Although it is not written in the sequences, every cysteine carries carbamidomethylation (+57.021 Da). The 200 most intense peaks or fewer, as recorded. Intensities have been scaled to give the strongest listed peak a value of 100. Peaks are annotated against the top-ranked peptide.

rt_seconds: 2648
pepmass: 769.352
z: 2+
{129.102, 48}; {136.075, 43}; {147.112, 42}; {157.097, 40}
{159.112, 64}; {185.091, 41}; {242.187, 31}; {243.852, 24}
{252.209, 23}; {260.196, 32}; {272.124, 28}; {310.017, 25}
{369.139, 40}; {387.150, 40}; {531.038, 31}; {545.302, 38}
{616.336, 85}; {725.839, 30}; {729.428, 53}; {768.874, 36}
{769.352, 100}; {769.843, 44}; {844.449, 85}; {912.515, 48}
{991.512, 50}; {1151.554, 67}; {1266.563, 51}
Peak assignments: y5 545.302, y6 616.336, y7 729.428, y8 844.449, y9 991.512, y10 1151.554, y11 1266.563, y13^2 725.839, b2 185.091, b3 272.124, b4 387.150, b4-H2O 369.139, a2 157.097, prec^2 769.352
Call: SPSDCFDIAVEAAR
Estimated probability: 0.99
Modified residues: only the fixed ones
Elemental formula: C64H100N18O24S
Monoisotopic mass: 1536.6879 Da
Cleavages seen: 9 of 13
Protein match: Pyruvate synthase (MSMEG_4646, A0R171)
Taxon: Mycolicibacterium smegmatis
Precursor neutral mass: 1536.689 Da
Order not shown by the fragments: V10-R14

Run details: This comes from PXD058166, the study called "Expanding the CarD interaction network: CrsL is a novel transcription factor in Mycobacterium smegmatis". The sample comes from Mycolicibacterium smegmatis. Conditions of this sample: material: cells; genotype: ApeB-FLAG; treatment: anhydrotetracycline induction; dose: 10 ng/mL anhydrotetracycline; time: stationary phase (24 h); medium: Middlebrook 7H9 with 0.2% glycerol and 0.05% Tween 80; extract: anti-FLAG immunoprecipitation eluate. Proteins were cut into peptides with trypsin. The mass spectrometer used was Orbitrap Fusion Lumos, with HCD as the fragmentation method.